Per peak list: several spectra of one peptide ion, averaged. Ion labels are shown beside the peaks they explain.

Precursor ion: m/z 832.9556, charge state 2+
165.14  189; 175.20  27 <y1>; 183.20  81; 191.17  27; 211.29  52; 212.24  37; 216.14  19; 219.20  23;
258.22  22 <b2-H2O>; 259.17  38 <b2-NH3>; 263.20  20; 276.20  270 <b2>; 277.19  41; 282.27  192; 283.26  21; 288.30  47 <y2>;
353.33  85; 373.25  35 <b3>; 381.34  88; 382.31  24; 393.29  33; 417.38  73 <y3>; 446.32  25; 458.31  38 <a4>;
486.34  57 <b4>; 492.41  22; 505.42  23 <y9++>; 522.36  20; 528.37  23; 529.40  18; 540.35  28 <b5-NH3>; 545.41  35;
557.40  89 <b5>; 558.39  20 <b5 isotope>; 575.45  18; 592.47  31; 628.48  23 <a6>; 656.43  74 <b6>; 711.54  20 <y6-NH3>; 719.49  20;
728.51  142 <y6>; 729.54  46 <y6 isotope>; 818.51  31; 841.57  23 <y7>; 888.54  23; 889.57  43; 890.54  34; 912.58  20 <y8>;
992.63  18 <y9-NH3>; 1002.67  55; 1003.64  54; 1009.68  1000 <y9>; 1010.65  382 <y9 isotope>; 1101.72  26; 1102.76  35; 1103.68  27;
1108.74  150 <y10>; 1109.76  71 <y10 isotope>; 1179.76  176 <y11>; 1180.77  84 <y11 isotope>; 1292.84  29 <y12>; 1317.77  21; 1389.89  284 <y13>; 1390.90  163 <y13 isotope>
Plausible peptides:
1) M(ox)QPIAVPAIPVDEIR (confident, 99%)
Theoretical neutral mass: 1663.8967 Da
Share of listed intensity explained: 70%
Bond coverage: 11 of 14

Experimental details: Sampled organism(s): Zea mays. These are HCD spectra. The fragment scans are low resolution (about ±0.5 m/z).